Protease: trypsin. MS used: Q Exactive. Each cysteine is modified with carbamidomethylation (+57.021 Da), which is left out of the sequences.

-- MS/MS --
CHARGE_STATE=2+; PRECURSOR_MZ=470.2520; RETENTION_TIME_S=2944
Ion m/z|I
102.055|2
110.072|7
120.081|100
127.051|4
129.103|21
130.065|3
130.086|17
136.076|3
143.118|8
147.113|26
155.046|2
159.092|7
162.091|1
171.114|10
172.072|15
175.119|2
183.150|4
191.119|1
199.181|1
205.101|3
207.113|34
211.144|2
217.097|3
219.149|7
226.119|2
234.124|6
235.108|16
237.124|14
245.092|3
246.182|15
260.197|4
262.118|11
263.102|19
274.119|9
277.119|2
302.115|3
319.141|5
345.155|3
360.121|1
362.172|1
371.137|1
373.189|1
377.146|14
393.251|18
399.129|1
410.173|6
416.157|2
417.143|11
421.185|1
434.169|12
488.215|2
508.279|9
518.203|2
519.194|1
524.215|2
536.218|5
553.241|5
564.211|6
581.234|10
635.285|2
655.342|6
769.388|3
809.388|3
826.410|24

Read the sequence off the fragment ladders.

Charge 2+ and m/z 470.2520 put the neutral mass of the precursor at 938.489 Da.

y ions, from the C-terminus, starting at water plus a proton (19.018):
y1 147.113: +128.095 = K
y2 246.182: +99.069 = V
y3 393.251: +147.069 = F
y4 508.279: +115.028 = D
y5 655.342: +147.063 = F
y6 769.388: +114.046 = N
y7 826.410: +57.022 = G
Whole peptide (MH+) minus the last y ion: 113.09 = L/I

The assignment is IGNFDFVK, and calculation gives its mass as 938.486 Da. Note that the steps do not separate L from I.

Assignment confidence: very high, 99%
Interpreted peaks: 120.081 (Imm-F), 129.103 (y(1)-H2O), 130.086 (y(1)-NH3), 143.118 (a(2)), 147.113 (y(1)), 171.114 (b(2)), 172.072 (internal GN), 234.124 (internal NF-CO), 235.108 (internal FD-CO), 246.182 (y(2)), 262.118 (internal NF), 263.102 (internal FD), 319.141 (internal GNF), 362.172 (internal DFV), 377.146 (internal NFD), 393.251 (y(3)), 410.173 (internal FDF), 434.169 (internal GNFD), 508.279 (y(4)), 524.215 (internal NFDF), 655.342 (y(5)), 769.388 (y(6)), 809.388 (y(7)-NH3), 826.410 (y(7))